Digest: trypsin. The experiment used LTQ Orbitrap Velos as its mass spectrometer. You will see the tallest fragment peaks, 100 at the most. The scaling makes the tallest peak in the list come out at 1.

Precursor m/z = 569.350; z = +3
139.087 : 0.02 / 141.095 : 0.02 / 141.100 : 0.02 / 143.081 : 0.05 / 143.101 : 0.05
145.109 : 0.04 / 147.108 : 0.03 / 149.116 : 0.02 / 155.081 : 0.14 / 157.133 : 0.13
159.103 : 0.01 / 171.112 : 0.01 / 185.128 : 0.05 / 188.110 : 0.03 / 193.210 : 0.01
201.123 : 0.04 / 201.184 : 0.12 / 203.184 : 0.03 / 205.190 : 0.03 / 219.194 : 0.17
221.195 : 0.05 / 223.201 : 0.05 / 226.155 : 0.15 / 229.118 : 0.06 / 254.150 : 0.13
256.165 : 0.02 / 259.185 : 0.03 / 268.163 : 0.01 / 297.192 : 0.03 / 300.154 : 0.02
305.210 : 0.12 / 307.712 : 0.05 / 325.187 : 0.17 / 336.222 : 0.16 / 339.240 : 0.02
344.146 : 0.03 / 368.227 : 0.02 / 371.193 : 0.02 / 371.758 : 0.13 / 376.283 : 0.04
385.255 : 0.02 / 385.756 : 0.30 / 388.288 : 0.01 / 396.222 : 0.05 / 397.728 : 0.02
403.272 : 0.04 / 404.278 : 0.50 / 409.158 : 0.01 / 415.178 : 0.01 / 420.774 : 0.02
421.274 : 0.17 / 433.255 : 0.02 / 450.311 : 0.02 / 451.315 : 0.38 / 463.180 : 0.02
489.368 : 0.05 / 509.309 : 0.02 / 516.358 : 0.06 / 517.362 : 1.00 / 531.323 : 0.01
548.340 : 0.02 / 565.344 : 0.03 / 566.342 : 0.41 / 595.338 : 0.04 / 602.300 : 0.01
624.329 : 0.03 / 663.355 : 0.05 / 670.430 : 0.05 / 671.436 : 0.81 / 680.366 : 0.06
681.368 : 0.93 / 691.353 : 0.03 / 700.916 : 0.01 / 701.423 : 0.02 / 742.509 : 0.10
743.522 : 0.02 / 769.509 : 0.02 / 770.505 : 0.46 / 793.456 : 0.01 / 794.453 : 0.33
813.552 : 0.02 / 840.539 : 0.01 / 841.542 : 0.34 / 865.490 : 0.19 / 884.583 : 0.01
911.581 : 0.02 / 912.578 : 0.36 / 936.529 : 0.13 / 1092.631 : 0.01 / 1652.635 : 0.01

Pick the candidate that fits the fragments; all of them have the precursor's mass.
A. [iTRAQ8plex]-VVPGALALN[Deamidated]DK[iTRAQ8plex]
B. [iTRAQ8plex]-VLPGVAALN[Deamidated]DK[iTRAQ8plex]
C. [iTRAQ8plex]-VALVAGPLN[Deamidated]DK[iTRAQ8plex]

B, i.e. [iTRAQ8plex]-VLPGVAALN[Deamidated]DK[iTRAQ8plex].

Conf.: 99%
Peak assignments:
517.362	b2
681.368	y3
671.436	b4
404.278	b1
770.505	b5
566.342	y2
451.315	y1
912.578	b7
841.542	b6
794.453	y4
865.490	y5
325.187	internal PGVA
155.081	internal PG
936.529	y6
157.133	internal AL-CO
254.150	internal PGV
305.210	whole tag
742.509	a5
229.118	internal LN[Deamidated]
185.128	internal AL
663.355	y3-H2O
396.222	internal PGVAA
489.368	a2
143.081	internal AA
201.123	internal LN[Deamidated]-CO
595.338	y9(2+)
376.283	a1
344.146	internal LN[Deamidated]D
300.154	internal ALN[Deamidated]
397.728	y4(2+)
371.193	internal AALN[Deamidated]
813.552	a6
256.165	internal AAL
509.309	internal PGVAAL
171.112	internal VA
268.163	internal LPG
884.583	a7
415.178	internal ALN[Deamidated]D